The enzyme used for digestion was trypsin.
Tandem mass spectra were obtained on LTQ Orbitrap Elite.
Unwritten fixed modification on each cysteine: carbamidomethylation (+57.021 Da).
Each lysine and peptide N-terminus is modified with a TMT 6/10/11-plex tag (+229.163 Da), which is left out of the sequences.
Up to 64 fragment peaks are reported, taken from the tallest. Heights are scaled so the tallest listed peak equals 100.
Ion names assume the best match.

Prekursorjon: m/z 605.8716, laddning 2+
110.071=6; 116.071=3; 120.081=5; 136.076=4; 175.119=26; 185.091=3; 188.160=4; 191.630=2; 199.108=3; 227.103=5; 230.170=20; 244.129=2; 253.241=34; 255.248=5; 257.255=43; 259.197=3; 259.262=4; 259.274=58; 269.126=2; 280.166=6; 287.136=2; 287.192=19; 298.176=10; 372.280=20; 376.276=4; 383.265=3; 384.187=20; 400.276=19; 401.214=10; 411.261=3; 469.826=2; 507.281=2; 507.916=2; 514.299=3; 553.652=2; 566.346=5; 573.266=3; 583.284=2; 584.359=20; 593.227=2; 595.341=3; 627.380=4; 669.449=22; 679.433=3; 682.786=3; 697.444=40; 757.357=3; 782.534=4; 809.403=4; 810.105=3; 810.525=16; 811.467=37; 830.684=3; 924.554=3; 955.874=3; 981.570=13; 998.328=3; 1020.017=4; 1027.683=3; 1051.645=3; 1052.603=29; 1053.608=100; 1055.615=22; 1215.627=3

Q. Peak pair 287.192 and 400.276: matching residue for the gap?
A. A gap of 113.084 fits leucine or isoleucine (L/I), residue mass 113.084.

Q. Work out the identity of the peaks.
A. 175.119 y1, 230.170 tag ion, 259.197 a1, 280.166 internal-LPS-18, 287.136 y2-17, 287.192 b1, 298.176 internal-LPS, 372.280 a2, 384.187 y3-17, 400.276 b2, 401.214 y3, 411.261 internal-LPSL, 514.299 y4, 566.346 b4-18, 584.359 b4, 627.380 y5, 669.449 a5, 679.433 b5-18, 697.444 b5, 782.534 a6, 810.525 b6, 811.467 y7, 924.554 y8

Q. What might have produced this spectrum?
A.
- GLPSLLPER - firm

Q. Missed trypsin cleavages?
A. Missed sites: 0.

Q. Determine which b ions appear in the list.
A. b1, b2, b4, b5 and b6.